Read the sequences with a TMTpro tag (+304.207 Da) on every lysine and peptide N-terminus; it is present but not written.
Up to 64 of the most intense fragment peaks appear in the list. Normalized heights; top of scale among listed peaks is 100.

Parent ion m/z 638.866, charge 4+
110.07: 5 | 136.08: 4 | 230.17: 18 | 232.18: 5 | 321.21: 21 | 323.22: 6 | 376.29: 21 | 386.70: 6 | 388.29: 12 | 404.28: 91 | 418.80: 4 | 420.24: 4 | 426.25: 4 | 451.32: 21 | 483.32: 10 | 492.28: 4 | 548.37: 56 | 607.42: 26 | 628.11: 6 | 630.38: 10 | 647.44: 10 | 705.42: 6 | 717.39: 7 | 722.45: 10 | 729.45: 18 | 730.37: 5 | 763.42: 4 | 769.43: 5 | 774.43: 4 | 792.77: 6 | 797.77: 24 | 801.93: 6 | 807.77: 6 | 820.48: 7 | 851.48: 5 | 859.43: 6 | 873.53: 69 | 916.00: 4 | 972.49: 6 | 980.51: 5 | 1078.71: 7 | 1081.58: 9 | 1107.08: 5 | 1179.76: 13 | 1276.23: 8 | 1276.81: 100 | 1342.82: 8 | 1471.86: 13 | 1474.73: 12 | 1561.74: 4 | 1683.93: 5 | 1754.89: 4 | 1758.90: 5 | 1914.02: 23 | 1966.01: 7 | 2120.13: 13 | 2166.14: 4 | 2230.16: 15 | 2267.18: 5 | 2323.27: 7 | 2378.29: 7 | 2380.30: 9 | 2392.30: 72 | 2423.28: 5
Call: VKELTYQ(+0.98)TEEDRK [0.99]
Chemical formula: C94[13C]21H189N21[15N]6O36 | Explained intensity: 30% | Order not shown by the fragments: T8-E9
Ion assignments:
| m/z | ion |
|---|---|
| 136.08 | imm. Y |
| 376.29 | a1 |
| 404.28 | b1 |
| 418.80 | b2^2+ |
| 426.25 | y4^2+ |
| 451.32 | y1 |
| 483.32 | b3^2+ |
| 607.42 | y2 |
| 705.42 | y3-17 |
| 722.45 | y3 |
| 851.48 | prec^3+ |
| 916.00 | b10^2+ |
| 1078.71 | b4 |
| 1081.58 | y6 |
| 1179.76 | b5 |
| 1342.82 | b6 |
| 1471.86 | b7 |
| 1474.73 | y9 |
| 1683.93 | b9-18 |

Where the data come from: The biological source of the sample is Mus musculus. Recorded for this sample: strain: C57BL/6J; genotype: wild type; mixed in run: ages 6, 15, 24 and 30 months. Digestion protease: trypsin. Data were collected on Orbitrap Fusion Lumos.